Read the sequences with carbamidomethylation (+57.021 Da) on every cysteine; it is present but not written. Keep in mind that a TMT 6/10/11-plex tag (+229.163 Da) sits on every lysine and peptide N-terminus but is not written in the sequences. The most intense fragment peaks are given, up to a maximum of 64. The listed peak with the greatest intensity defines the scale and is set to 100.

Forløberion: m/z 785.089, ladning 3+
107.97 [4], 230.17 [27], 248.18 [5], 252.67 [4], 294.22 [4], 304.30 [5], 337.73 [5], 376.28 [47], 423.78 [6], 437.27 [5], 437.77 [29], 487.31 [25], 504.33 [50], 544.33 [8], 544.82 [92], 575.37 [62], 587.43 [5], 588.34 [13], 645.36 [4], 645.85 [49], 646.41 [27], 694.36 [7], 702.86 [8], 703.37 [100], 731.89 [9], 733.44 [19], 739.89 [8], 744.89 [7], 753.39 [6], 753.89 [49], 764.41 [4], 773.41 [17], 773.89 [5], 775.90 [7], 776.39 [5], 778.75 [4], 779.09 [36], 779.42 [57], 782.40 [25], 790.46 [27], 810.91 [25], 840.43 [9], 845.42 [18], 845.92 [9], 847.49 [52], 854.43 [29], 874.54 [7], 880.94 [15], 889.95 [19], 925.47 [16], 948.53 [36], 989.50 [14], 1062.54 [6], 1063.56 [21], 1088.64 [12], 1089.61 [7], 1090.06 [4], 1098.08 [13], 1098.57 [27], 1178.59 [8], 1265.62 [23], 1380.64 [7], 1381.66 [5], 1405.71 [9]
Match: KSAEVDSDDTGGSAAQK
P(correct): 99%
Runners-up: n/a
Mods: only the fixed ones
Cleavages seen: 15 of 16
Protein: Kinesin-1 heavy chain (Kif5b, Q2PQA9)
Taxon: Rattus norvegicus
Matched peaks:
230.17	intact tag
252.67	y2++
294.22	b1++
337.73	b2++
376.28	y1
437.77	b4++
487.31	b5++
504.33	y2
544.82	b6++
575.37	y3
587.43	b1
588.34	b7++
645.85	b8++
646.41	y4
694.36	b9-H2O++
703.37	b9++
733.44	y5
744.89	b10-H2O++
753.89	b10++
773.89	b11-NH3++
779.09	prec-H2O+++
779.42	prec-NH3+++
782.40	b11++
790.46	y6
810.91	b12++
845.42	b13-H2O++
845.92	b13-NH3++
847.49	y7
854.43	b13++
874.54	b4
880.94	b14-H2O++
889.95	b14++
925.47	b15++
948.53	y8
989.50	b16++
1063.56	y9
1088.64	b6
1178.59	y10
1265.62	y11
1380.64	y12
1405.71	b9

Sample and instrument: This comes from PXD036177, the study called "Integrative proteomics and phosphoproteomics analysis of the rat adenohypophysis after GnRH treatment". The sample derives from Rattus norvegicus. Sample details: material: adenohypophysis; multiplexed conditions: negative control and GnRH (gonadorelin) treated. The enzyme used for digestion was trypsin. The mass spectrometer used was Q Exactive HF, with HCD as the fragmentation method.